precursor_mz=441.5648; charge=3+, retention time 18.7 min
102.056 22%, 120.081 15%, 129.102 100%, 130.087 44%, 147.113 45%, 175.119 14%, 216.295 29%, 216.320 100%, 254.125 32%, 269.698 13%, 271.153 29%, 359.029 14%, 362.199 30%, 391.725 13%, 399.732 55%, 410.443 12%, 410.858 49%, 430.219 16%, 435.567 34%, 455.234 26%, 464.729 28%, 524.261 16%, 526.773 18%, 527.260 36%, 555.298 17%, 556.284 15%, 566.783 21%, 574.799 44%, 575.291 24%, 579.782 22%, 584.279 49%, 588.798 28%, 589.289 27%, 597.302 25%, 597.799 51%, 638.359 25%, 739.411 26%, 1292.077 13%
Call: NRPSETSRFTK
Confidence: confident, 99%
Competing matches: none in contention
Precursor mass error: -1.0 ppm
Share of listed intensity explained: 48%
Bonds covered: 6 of 10
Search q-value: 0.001
Species: Mus musculus
Observed mass: 1321.673 Da
Residues the ladder does not order: N1-R2, P3-S4, S7-R8, F9-T10
Matched peaks: Imm-E at 102.056 | Imm-F at 120.081 | y1-H2O at 129.102 | y1-NH3 at 130.087 | y1 at 147.113 | b2-NH3 at 254.125 | b2 at 271.153 | precursor-H2O(3+) at 435.567 | b4 at 455.234 | b8(2+) at 464.729 | y9(2+) at 526.773 | a5 at 556.284 | b10-H2O(2+) at 579.782 | b5 at 584.279 | b10(2+) at 588.798 | y5 at 638.359 | y6 at 739.411

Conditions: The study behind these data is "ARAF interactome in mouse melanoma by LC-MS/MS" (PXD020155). Sample species: Mus musculus. The sample: strain: NRAS-mutated mouse melanoma cells; material: cultured melanoma cells; medium: HAM F-12 with 10% fetal bovine serum; extract: anti-ARAF immunoprecipitation, on-bead tryptic digest. Protease used: trypsin. How were the spectra acquired? On Q Exactive HF-X, using HCD.